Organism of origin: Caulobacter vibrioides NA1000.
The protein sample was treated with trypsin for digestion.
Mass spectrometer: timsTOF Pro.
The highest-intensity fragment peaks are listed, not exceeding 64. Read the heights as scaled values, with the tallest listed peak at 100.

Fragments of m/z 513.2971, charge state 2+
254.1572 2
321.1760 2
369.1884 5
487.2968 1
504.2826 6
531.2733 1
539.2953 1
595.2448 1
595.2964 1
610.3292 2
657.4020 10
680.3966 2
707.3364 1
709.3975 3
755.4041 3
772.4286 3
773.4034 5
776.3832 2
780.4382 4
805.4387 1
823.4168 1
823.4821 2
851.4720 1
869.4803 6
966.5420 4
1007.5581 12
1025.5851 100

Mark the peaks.
  487.2968 y5
  657.4020 y7 +GL
  772.4286 y8 +D
  869.4803 y9 +P
  254.1572 b2 +RP
  369.1884 b3 +D
  539.2953 b5 +GL
  610.3292 b6 +A
  709.3975 b7 +V
  780.4382 b8 +A
  851.4720 b9 +A
  755.4041 y8-NH3
  823.4821 a9
  1025.5851 precursor

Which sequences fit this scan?
RPDGLAVAAR (confident, 99%)